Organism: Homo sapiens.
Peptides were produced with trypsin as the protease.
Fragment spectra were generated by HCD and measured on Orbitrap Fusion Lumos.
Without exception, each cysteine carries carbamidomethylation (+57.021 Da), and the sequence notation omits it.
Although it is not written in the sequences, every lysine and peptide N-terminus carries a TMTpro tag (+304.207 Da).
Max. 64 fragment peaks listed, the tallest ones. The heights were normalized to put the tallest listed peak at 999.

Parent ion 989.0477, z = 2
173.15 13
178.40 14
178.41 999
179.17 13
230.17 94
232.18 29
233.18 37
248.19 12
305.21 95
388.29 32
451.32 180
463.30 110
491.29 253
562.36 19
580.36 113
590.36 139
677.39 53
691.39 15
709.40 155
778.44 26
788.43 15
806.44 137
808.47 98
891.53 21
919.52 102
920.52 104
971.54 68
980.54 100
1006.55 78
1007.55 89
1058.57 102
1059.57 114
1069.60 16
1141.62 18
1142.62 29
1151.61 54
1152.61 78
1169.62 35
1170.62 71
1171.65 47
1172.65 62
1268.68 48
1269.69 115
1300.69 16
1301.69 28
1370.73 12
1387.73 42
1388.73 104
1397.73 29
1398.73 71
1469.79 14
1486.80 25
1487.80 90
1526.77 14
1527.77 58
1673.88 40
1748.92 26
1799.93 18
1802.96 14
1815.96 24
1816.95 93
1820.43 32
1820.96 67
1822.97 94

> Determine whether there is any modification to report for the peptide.
No, none.

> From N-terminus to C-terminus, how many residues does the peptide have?
It contains 11 residues.

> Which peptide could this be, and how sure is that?
WVSELSYVEEK
Match confidence: high, 99%
Competing matches: none

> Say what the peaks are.
491.29 = b1; 451.32 = y1; 709.40 = y3; 590.36 = b2; 806.44 = b4; 1059.57 = y6 M+1; 580.36 = y2; 463.30 = a1; 920.52 = b5 M+1; 1058.57 = y6; 919.52 = b5; 808.47 = y4; 305.21 = whole tag; 1007.55 = b6 M+1; 1006.55 = b6; 971.54 = y5; 1172.65 = y7 M+1; 1151.61 = b7-H2O; 677.39 = b3; 1268.68 = b8; 1171.65 = y7; 1387.73 = y9; 1169.62 = b7; 1397.73 = b9; 778.44 = a4; 1486.80 = y10; 891.53 = a5; 562.36 = a2; 1141.62 = a7; 1300.69 = y8; 691.39 = y3-H2O; 788.43 = b4-H2O; 1526.77 = b10

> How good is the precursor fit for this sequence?
The theoretical m/z is 989.0449, which gives an error of +2.9 ppm.

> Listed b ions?
b1, b2, b3, b4, b5, b6, b7, b8, b9 and b10.

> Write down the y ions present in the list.
y1, y2, y3, y4, y5, y6, y7, y8, y9 and y10.

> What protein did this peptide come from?
Pericentriolar material 1 protein (PCM1, Q15154), residues 986 to 996.